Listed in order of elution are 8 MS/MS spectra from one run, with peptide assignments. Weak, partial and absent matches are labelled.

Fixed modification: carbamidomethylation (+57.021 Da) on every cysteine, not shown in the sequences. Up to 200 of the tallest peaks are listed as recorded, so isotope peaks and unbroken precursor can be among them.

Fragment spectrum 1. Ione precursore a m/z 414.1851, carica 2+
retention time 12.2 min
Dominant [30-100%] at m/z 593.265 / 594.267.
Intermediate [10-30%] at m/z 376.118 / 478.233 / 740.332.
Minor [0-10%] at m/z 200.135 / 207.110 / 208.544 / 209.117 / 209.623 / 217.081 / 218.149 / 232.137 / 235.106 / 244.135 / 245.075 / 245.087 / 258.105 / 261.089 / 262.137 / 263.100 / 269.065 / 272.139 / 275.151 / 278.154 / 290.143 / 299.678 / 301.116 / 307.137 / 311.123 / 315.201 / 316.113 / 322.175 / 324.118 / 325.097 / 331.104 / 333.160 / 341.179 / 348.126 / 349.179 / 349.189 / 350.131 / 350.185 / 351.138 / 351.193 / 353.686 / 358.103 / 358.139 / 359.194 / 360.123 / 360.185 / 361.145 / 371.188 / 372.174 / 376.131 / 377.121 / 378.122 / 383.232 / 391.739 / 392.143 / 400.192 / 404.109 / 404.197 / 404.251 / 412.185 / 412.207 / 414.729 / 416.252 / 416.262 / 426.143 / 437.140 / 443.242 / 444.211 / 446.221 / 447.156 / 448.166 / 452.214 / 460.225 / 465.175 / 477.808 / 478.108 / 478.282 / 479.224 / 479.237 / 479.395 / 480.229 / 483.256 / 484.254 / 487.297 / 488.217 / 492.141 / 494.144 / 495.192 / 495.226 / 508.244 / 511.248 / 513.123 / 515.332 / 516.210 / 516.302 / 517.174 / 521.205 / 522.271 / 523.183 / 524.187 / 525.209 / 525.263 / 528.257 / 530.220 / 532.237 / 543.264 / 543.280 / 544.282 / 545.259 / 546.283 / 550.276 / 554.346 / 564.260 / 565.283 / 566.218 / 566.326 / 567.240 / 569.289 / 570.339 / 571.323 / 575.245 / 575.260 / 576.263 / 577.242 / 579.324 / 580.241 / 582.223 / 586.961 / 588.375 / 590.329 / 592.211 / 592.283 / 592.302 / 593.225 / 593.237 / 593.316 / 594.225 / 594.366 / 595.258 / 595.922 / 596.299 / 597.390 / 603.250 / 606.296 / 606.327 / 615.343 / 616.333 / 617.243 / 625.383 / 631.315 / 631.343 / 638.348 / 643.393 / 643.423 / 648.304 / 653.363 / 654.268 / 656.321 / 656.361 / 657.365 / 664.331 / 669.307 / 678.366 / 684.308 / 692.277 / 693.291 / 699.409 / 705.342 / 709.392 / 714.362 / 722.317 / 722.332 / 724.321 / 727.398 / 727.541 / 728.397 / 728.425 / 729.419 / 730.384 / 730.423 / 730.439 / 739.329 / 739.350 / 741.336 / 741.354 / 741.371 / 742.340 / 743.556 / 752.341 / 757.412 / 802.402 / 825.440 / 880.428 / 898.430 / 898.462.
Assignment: unknown

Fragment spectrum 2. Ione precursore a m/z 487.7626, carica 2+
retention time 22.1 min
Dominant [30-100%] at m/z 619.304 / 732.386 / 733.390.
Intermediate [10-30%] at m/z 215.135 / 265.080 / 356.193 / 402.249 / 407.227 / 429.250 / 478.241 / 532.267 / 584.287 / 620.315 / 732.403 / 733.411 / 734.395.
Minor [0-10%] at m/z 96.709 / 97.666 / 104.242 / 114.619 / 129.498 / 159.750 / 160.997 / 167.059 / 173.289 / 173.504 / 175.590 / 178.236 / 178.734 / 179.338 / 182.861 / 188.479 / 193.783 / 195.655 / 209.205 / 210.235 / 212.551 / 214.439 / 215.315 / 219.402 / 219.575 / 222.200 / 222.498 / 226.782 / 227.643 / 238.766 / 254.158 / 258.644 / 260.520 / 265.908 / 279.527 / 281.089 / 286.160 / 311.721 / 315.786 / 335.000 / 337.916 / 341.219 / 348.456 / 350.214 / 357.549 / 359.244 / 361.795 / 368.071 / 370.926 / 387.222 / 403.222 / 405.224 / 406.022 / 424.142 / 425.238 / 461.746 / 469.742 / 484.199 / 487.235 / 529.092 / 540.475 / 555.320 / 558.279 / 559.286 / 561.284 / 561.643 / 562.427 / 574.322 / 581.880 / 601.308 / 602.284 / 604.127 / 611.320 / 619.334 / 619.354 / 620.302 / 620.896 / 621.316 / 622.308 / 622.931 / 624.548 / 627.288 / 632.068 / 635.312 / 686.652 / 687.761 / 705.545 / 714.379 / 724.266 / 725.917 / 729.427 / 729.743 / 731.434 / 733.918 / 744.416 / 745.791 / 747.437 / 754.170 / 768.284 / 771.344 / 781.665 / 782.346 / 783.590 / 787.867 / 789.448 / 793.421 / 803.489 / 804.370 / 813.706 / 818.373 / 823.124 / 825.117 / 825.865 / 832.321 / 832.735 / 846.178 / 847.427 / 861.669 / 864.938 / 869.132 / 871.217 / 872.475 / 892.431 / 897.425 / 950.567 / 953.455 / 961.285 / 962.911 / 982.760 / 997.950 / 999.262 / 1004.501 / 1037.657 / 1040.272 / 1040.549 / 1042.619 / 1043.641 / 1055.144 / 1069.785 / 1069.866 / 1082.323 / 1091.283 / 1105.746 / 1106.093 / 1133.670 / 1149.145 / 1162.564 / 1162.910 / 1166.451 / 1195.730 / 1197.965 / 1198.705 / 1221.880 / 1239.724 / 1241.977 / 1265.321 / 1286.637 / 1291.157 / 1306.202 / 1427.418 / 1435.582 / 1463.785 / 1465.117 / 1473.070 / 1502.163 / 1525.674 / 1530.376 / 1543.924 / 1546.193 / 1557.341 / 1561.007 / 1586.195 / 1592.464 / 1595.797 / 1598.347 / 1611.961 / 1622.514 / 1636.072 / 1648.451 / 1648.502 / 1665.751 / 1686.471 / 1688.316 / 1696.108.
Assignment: no peptide assigned

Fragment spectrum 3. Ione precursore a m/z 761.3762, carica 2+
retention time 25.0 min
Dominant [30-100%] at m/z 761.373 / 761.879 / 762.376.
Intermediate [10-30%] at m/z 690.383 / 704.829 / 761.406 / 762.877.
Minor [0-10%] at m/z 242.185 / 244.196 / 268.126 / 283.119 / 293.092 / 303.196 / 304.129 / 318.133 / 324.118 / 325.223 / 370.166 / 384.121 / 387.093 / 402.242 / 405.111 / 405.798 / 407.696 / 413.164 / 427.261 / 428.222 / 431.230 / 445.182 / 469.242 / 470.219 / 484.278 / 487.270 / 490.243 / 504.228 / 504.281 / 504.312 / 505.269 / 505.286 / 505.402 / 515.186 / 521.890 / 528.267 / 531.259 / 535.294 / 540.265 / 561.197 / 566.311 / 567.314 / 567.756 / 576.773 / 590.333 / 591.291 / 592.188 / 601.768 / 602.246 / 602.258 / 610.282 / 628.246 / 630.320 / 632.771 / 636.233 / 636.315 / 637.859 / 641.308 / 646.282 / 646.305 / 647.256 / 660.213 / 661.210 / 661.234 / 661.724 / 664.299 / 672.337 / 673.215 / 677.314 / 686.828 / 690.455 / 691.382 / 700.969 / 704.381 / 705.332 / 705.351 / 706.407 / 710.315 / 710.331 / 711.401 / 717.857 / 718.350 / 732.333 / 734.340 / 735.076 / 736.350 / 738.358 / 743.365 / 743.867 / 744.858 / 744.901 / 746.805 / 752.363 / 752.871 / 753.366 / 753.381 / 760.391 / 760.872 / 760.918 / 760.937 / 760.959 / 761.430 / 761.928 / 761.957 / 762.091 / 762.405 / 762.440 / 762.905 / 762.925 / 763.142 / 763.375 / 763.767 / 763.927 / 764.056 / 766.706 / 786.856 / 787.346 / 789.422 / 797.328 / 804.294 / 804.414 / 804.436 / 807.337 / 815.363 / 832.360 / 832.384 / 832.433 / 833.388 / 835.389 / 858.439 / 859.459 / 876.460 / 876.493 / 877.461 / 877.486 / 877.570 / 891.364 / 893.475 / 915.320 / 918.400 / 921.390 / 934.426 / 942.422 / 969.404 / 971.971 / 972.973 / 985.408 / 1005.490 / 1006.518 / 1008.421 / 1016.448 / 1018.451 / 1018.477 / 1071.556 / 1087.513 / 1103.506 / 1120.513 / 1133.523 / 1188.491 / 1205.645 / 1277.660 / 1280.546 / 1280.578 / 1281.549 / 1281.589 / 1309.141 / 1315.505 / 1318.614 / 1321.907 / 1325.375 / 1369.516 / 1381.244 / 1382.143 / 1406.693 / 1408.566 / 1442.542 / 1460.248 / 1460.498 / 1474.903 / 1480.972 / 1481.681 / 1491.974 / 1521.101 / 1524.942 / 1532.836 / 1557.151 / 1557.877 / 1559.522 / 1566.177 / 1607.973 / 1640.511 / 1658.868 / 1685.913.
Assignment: no reliable match

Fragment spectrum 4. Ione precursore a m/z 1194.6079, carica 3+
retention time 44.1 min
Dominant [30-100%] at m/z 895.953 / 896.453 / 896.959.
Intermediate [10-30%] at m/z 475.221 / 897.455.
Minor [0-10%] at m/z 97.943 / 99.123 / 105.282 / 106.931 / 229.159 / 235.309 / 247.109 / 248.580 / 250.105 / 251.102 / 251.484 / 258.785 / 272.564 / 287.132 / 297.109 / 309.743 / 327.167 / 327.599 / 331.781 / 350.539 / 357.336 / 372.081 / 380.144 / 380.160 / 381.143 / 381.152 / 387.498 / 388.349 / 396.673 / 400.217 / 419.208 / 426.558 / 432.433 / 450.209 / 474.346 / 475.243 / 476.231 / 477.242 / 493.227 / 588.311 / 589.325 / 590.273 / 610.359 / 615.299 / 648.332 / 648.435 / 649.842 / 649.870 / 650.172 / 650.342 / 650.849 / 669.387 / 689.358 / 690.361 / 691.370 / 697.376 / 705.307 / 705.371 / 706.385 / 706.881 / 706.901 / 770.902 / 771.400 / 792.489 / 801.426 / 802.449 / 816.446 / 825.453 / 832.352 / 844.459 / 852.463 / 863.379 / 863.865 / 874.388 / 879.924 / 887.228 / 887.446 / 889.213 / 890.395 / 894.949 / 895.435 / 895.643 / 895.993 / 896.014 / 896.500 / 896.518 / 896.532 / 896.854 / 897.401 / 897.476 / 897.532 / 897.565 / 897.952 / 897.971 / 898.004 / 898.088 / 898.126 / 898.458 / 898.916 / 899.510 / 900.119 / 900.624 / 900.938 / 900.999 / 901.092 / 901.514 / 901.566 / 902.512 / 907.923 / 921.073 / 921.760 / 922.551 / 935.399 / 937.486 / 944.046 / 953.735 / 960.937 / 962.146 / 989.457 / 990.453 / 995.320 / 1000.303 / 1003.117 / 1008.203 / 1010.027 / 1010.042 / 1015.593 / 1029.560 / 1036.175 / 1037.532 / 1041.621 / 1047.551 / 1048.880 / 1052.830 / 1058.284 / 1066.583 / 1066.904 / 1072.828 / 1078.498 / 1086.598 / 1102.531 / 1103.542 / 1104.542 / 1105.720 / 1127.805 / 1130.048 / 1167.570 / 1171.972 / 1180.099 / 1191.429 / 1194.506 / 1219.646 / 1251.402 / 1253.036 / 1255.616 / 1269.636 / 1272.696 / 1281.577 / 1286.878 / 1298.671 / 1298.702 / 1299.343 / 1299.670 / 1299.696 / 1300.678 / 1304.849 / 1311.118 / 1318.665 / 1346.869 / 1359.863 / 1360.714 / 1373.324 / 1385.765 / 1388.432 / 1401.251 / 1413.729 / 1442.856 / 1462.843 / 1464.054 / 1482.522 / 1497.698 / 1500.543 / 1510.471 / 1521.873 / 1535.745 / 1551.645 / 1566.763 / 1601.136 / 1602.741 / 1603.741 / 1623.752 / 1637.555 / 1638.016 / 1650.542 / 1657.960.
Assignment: no confident match

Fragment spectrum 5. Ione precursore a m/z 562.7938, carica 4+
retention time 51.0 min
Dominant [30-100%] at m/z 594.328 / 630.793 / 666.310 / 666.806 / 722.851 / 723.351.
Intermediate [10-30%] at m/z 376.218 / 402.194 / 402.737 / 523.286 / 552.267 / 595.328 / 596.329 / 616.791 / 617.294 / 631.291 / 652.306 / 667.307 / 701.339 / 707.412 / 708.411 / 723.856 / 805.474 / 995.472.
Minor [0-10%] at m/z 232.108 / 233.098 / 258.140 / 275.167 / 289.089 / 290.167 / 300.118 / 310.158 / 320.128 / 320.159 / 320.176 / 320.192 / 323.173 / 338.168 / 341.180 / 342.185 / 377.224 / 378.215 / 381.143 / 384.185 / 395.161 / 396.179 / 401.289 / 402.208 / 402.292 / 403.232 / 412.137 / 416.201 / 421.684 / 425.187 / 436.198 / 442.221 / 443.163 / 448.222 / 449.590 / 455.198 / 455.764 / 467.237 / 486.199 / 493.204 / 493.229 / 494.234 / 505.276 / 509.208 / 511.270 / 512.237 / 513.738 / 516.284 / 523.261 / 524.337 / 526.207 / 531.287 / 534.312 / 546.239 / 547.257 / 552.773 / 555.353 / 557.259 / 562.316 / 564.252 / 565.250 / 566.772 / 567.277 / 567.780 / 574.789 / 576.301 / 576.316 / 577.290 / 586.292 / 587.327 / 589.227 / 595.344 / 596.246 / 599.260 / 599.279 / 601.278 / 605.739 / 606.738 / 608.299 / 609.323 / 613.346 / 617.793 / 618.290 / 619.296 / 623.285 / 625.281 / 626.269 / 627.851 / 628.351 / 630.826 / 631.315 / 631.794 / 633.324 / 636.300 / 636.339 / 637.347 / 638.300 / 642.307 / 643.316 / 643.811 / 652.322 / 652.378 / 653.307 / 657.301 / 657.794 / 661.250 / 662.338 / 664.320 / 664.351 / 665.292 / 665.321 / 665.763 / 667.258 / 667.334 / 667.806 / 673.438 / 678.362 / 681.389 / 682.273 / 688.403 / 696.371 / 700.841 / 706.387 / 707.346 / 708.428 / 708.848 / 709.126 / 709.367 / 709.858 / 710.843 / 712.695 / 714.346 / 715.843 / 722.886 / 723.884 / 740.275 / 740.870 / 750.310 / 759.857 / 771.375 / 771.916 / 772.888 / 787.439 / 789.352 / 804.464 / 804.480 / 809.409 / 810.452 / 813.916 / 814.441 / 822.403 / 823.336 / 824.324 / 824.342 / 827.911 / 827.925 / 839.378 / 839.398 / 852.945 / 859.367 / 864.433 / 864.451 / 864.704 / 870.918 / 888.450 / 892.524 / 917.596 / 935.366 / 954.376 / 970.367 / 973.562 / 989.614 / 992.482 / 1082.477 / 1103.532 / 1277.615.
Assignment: AAAVPPSLPHPCKNGDLAAFSK
Estimated probability: 25%
Could also be: something unlisted 75%
Peaks accounted for: 505.276 -> y5-H2O, 523.286 -> y5, 576.316 -> b7-H2O, 594.328 -> b7, 595.328 -> b7 iso1, 707.412 -> b8, 708.411 -> b8 iso1, 714.346 -> y13-NH3 2+, 722.851 -> y13 2+, 723.351 -> y13 2+ iso1, 723.856 -> y13 2+ iso2, 740.870 -> b15-NH3 2+, 771.375 -> y14 2+, 804.464 -> b9, 827.925 -> y15 2+

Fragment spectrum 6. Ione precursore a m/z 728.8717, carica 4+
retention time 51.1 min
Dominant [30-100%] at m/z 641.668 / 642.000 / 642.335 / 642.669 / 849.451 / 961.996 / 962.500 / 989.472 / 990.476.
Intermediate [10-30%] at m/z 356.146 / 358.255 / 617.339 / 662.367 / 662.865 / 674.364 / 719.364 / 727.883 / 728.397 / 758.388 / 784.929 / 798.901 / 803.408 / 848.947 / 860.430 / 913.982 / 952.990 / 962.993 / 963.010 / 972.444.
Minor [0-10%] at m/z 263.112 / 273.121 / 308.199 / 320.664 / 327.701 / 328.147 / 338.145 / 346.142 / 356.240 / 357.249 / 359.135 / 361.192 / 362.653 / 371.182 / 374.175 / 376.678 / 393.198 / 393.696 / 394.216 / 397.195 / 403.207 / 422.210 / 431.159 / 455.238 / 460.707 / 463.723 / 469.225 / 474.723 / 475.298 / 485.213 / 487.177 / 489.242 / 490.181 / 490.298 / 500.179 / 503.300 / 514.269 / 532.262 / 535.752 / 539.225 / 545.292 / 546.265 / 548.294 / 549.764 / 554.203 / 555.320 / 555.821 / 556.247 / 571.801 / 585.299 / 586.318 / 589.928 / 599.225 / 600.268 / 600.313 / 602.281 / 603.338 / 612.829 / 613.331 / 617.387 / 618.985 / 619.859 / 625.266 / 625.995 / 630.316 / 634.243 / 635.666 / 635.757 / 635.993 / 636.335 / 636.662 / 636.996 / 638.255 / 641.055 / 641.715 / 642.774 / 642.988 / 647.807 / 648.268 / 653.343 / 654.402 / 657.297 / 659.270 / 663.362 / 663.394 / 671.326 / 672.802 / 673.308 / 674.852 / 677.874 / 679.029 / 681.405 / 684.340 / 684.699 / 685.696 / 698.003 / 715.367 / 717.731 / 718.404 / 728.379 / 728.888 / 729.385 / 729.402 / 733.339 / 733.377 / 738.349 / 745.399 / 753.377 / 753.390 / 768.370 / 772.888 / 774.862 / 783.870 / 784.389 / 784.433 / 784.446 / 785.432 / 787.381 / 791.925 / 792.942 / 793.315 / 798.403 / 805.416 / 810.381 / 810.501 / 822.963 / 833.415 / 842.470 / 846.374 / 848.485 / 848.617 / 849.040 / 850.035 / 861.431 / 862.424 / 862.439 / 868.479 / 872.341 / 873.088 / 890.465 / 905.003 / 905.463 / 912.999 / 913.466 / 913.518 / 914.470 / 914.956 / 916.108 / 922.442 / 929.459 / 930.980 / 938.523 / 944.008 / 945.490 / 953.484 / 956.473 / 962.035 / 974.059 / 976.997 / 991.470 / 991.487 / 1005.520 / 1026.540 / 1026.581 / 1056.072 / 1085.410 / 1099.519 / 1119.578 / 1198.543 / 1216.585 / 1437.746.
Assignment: no reliable match
Seems to contain ions of: KLNFNGEGEPEELMVDNWRPAQPLK [z=4] - 357.249 -> y3, 503.300 -> b4, 617.339 -> b5, 674.364 -> b6, 803.408 -> b7, 860.430 -> b8, 989.472 -> b9

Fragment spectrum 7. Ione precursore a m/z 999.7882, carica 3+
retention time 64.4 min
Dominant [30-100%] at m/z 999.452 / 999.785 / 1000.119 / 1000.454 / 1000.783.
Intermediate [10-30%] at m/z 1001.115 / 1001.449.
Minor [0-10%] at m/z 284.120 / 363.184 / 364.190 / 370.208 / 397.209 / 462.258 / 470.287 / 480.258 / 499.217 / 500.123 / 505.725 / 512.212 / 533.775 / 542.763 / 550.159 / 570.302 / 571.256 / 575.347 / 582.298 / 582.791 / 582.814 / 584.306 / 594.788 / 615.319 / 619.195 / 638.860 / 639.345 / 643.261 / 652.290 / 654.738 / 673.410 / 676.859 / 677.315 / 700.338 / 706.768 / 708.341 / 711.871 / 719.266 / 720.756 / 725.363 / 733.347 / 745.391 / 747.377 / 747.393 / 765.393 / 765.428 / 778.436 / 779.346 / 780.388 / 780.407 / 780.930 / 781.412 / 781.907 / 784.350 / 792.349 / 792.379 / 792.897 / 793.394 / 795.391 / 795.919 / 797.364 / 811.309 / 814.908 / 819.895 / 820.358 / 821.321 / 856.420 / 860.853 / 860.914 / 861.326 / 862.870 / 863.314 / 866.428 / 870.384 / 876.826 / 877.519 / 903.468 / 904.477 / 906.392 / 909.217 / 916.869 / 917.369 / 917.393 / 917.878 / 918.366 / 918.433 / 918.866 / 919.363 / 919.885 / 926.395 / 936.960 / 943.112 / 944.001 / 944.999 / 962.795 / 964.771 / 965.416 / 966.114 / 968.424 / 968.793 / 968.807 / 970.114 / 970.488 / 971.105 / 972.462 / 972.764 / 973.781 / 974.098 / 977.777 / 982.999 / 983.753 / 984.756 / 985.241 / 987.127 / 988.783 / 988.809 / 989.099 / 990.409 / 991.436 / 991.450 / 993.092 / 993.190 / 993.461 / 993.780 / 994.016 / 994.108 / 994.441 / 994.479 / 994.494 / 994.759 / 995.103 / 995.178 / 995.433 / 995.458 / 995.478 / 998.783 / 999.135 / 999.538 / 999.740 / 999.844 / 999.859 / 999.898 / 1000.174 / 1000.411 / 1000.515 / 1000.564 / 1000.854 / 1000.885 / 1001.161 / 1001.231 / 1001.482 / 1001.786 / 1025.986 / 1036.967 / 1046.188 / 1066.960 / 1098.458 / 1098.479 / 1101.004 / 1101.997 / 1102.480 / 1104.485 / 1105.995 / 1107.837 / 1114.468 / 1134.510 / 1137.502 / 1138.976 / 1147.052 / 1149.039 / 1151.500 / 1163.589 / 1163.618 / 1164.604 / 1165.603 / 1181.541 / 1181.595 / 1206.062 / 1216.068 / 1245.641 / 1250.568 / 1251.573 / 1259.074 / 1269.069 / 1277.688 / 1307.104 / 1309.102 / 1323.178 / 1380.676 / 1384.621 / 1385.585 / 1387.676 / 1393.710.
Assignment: no reliable match

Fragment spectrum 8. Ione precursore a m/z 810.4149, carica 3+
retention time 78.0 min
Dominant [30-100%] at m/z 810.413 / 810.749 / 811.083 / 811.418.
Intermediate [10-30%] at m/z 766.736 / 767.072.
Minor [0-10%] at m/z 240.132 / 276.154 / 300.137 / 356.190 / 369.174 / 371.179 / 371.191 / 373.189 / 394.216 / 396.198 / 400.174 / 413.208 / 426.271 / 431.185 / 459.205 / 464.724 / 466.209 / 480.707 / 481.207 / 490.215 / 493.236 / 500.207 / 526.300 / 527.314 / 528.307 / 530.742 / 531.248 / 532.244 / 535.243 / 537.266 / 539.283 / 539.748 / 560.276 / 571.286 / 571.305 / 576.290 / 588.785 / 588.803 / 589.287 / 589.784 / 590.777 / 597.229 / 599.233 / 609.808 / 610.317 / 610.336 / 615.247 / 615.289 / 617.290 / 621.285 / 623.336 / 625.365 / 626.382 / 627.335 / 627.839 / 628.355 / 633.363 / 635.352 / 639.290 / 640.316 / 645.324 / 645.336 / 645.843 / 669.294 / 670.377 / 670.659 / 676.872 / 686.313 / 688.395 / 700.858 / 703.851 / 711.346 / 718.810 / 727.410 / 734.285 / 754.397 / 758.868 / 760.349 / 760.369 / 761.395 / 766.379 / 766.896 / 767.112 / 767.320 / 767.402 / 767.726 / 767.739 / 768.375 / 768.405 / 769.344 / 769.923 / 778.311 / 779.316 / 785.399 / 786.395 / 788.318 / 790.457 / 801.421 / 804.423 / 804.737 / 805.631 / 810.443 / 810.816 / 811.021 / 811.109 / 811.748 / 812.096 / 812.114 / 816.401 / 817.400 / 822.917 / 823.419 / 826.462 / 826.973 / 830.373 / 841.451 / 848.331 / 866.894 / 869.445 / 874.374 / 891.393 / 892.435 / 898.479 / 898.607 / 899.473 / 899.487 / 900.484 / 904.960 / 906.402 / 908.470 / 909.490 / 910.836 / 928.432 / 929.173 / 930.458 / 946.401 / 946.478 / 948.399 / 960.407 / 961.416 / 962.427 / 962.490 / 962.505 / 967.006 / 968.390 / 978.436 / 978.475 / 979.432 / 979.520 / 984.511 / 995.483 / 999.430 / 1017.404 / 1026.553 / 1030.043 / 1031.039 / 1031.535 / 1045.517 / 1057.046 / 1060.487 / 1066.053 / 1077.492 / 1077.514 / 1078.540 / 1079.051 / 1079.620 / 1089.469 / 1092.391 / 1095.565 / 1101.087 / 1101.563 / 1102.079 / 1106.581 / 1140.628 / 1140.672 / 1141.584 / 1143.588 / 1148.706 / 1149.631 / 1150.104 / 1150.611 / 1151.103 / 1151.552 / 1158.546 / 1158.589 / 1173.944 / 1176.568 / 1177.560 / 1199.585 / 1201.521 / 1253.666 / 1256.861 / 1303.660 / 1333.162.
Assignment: none found

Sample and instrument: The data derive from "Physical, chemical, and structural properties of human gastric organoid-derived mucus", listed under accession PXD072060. Organisms in this study: Homo sapiens and Sus scrofa domesticus. For digestion, trypsin was used. Data acquired on Bruker Daltonics timsTOF series.